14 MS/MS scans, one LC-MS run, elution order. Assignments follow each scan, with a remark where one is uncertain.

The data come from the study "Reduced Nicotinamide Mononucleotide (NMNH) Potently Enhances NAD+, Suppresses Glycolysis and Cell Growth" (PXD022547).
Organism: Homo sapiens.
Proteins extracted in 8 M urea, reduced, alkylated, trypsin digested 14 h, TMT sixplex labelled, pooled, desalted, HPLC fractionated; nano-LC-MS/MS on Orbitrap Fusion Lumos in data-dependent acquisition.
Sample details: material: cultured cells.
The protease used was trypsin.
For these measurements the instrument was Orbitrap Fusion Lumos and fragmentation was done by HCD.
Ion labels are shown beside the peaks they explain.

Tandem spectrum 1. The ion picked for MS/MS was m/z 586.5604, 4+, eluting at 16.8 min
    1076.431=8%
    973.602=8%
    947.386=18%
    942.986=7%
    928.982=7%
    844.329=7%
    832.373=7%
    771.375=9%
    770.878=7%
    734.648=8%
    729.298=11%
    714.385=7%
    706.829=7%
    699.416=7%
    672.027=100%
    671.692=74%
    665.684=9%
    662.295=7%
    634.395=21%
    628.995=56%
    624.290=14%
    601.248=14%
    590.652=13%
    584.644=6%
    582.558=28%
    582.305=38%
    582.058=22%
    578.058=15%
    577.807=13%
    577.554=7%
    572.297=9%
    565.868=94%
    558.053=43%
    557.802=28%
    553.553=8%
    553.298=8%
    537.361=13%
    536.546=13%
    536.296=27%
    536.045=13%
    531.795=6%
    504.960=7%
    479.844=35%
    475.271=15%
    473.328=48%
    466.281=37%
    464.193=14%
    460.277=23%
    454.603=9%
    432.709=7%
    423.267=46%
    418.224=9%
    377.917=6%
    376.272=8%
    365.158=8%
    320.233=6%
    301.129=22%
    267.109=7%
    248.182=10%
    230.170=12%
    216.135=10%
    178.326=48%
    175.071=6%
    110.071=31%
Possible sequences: not identified

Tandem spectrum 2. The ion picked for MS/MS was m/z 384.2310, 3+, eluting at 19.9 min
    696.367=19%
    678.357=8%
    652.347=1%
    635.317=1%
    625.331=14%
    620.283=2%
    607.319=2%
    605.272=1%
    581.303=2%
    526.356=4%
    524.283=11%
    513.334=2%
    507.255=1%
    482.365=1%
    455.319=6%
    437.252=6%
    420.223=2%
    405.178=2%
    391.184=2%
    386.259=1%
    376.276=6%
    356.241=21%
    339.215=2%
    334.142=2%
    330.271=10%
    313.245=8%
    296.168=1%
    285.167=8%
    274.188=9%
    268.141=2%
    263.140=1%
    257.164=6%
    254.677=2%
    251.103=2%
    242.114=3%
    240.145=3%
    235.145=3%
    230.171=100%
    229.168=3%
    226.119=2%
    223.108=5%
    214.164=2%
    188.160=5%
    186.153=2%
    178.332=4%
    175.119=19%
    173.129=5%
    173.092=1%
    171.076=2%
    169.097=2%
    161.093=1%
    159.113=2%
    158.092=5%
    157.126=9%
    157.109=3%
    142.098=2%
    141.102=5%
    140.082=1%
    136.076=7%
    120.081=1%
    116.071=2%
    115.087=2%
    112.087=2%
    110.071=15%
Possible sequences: not identified

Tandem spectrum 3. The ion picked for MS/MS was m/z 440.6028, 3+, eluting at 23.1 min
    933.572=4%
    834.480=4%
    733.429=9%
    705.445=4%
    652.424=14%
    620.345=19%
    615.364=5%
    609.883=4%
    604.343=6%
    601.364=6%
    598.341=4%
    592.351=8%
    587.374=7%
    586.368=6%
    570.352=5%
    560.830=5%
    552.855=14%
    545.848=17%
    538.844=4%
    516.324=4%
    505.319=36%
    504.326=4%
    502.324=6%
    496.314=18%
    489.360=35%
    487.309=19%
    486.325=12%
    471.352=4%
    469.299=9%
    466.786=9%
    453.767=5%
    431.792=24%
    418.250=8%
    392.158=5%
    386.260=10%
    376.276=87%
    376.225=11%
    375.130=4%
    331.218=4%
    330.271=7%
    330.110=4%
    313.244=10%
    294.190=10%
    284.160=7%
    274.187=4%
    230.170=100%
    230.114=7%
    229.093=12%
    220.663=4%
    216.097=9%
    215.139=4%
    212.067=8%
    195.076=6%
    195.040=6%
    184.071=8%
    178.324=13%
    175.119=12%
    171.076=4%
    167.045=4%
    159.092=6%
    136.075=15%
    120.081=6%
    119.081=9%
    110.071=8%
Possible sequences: unassigned

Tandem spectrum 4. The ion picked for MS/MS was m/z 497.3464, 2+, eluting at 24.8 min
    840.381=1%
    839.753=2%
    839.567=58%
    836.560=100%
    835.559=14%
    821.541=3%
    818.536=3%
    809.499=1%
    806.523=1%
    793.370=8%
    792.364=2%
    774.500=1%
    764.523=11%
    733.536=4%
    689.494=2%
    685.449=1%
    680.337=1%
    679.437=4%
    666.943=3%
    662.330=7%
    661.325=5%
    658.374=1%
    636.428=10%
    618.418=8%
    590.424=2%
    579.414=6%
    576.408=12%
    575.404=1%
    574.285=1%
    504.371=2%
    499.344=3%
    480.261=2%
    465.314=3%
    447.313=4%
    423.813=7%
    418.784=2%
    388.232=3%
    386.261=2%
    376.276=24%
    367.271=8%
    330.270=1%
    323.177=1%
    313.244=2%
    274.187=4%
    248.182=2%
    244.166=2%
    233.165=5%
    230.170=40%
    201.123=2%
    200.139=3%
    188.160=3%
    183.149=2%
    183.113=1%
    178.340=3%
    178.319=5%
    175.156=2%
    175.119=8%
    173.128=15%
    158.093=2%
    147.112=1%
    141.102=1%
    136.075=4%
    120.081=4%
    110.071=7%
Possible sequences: no peptide assigned

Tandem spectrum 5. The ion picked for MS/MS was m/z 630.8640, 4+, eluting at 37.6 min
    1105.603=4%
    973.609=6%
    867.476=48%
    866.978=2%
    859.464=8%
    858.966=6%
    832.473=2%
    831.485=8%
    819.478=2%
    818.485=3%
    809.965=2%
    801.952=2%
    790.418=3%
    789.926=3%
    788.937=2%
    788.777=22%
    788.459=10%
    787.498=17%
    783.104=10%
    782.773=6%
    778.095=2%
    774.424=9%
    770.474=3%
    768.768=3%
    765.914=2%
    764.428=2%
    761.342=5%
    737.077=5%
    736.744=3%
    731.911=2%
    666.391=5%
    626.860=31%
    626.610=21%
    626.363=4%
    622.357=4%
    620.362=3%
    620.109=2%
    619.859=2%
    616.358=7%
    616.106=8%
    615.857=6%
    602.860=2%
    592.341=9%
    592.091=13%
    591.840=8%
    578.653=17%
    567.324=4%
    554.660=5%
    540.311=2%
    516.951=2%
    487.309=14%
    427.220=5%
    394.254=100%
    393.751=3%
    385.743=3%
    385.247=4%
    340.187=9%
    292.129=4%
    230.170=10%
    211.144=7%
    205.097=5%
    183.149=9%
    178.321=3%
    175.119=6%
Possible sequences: no reliable match

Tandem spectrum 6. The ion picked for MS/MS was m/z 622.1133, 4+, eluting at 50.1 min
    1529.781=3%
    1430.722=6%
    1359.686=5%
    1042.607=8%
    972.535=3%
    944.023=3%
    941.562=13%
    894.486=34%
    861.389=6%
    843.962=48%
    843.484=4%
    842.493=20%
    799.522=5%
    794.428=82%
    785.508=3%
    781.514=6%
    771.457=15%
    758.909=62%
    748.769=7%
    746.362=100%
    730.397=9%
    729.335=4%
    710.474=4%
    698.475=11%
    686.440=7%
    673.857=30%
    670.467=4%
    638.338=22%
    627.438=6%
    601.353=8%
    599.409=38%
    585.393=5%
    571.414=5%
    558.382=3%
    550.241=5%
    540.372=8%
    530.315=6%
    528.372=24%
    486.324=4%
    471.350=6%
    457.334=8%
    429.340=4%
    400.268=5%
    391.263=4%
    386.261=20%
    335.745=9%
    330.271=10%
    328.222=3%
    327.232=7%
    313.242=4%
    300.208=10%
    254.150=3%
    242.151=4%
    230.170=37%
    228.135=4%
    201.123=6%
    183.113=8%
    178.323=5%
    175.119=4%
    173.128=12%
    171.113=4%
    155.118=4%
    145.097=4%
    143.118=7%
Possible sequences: no peptide assigned

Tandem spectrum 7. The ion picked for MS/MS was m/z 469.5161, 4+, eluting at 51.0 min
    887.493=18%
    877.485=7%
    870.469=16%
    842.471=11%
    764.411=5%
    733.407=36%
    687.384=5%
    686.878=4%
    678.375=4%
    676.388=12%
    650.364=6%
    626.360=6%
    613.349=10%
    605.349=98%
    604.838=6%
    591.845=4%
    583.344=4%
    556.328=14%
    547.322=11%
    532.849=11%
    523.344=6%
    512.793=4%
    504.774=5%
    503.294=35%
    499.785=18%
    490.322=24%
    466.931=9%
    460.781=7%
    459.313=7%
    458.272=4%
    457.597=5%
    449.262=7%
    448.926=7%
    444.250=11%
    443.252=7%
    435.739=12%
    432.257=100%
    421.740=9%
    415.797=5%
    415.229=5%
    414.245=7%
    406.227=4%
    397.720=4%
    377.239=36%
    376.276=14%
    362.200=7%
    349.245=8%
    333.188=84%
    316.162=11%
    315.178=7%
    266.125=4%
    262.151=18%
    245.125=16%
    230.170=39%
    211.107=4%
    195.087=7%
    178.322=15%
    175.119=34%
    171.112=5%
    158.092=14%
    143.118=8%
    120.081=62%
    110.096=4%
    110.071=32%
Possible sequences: unassigned

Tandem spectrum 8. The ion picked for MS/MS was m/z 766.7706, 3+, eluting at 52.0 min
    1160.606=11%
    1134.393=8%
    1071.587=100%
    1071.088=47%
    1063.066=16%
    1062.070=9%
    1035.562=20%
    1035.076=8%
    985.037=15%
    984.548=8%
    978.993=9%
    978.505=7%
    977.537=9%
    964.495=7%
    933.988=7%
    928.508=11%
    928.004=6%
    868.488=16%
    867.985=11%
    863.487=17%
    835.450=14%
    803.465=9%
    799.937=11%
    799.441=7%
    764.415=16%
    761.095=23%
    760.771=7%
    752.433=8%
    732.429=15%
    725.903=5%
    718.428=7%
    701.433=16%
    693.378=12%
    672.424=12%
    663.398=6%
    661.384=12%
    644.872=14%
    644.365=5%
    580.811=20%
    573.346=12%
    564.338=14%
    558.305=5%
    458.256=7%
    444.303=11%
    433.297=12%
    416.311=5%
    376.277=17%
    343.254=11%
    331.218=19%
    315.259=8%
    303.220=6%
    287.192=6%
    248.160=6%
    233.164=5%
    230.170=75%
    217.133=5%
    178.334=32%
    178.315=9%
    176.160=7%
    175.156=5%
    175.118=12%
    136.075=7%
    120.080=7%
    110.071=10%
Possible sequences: unassigned

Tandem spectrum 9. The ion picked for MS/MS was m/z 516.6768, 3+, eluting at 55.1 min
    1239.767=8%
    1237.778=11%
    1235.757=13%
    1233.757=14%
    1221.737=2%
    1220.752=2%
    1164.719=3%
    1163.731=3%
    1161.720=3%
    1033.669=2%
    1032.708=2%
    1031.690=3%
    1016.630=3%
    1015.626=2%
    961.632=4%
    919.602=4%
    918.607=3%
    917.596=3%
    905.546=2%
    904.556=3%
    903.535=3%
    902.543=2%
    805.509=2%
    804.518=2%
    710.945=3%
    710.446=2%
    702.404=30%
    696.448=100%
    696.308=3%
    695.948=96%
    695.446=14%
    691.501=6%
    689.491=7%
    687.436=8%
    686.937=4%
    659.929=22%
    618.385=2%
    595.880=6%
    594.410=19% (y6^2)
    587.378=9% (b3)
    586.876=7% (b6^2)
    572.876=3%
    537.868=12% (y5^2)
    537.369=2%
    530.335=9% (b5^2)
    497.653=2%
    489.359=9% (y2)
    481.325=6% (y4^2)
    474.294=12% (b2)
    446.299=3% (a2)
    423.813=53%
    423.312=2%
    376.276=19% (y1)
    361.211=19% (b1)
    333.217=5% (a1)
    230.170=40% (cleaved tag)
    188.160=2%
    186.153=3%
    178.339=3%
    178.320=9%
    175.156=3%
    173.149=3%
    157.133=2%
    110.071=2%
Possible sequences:
1. (tmt)-MIIK(tmt)DLK(tmt) (confidence 0.45)
2. (tmt)-MIIDK(tmt)LK(tmt) (confidence 0.20)

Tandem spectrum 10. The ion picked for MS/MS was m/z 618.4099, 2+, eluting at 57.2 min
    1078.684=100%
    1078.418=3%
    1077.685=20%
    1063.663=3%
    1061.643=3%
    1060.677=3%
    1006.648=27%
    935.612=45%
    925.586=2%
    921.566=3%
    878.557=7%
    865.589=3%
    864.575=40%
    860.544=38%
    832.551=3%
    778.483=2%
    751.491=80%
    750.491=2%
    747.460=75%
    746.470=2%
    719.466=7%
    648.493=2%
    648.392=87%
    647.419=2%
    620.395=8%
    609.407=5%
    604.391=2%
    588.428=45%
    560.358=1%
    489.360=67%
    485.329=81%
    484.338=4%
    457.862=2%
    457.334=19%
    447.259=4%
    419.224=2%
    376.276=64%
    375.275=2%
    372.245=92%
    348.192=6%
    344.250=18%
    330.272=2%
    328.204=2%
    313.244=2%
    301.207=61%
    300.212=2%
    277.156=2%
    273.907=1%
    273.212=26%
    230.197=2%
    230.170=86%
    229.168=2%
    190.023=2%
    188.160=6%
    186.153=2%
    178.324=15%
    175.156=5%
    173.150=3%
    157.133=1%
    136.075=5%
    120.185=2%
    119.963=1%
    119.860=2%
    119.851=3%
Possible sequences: no reliable match

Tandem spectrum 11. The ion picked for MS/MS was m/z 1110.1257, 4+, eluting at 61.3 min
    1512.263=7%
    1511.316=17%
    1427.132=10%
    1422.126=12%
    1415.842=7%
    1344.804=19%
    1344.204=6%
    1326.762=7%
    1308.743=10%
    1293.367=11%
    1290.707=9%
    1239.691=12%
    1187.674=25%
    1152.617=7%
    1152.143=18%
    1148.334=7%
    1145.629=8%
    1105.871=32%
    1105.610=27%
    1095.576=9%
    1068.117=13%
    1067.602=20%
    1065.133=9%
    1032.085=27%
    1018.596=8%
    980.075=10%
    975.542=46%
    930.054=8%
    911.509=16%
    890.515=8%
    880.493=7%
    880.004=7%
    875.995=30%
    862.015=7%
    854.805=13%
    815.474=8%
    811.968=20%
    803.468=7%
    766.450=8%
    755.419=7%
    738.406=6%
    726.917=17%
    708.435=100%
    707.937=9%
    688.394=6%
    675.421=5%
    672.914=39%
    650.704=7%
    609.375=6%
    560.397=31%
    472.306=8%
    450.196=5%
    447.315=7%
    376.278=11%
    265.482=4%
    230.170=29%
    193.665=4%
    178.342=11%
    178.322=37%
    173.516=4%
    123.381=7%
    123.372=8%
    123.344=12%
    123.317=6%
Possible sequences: unassigned

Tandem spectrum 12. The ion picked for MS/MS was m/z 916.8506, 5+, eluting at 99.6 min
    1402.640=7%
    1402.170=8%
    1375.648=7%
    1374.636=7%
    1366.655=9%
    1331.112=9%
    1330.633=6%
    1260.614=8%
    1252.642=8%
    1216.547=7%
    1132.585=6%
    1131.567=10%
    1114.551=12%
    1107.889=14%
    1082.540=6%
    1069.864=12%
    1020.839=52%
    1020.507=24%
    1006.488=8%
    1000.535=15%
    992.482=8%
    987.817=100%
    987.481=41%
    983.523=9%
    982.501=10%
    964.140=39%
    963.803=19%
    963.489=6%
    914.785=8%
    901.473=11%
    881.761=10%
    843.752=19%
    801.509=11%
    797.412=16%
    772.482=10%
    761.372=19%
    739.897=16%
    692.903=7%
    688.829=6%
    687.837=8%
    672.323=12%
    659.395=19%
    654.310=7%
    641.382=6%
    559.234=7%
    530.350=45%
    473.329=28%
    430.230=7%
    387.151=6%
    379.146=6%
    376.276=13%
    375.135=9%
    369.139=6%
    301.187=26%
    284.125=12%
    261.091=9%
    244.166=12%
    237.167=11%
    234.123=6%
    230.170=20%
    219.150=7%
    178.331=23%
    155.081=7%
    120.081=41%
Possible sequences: no peptide assigned

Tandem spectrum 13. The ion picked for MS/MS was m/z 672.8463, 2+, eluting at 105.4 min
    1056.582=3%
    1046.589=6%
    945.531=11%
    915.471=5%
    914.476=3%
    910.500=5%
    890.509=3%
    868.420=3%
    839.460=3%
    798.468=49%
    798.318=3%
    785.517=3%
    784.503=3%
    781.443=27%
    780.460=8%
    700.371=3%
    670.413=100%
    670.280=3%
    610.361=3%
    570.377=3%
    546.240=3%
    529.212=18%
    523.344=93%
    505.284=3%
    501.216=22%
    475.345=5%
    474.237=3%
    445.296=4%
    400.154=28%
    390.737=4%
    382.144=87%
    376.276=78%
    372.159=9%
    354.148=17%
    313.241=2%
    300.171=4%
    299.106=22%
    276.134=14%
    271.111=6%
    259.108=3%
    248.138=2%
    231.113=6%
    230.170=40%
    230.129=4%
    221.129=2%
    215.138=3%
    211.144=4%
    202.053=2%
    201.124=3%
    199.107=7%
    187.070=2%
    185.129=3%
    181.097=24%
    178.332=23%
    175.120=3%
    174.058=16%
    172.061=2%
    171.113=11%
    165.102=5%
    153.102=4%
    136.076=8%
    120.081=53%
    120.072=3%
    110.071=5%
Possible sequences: no confident match

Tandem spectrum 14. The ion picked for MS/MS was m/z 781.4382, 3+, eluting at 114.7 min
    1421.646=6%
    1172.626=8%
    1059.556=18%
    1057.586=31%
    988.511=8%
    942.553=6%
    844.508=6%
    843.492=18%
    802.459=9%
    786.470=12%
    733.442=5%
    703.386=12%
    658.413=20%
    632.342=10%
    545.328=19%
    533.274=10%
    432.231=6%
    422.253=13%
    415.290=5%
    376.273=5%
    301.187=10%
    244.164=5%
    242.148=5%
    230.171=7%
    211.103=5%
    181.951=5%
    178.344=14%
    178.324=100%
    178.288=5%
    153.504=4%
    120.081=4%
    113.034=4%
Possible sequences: unassigned